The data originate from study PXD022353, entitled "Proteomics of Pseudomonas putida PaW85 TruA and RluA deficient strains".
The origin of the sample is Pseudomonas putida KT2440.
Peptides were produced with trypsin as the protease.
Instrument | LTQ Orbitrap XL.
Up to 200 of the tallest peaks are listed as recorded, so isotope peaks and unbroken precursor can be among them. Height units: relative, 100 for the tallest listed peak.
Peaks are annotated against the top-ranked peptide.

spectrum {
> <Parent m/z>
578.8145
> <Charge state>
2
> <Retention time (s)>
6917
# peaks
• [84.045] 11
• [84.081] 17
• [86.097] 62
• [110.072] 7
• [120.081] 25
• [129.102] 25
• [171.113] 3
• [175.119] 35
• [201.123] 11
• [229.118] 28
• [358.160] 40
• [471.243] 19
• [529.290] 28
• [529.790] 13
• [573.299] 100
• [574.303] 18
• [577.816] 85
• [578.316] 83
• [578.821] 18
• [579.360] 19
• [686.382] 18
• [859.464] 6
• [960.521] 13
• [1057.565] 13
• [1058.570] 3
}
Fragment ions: [(84.045, "imm E-H2O"), (86.097, "imm L/I"), (175.119, "y1"), (201.123, "a2"), (229.118, "b2"), (358.160, "b3"), (471.243, "b4"), (573.299, "y5"), (574.303, "y5 isotope"), (686.382, "y6")]
Top candidate: LDELIPTEAR, 0.99
Mods: none; Chemical formula: C50H85N13O18; Monoisotopic mass: 1155.6136 Da; Error: +0.8 ppm; Explained intensity: 49%; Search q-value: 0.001; Taxon: Pseudomonas putida; Observed mass: 1155.614 Da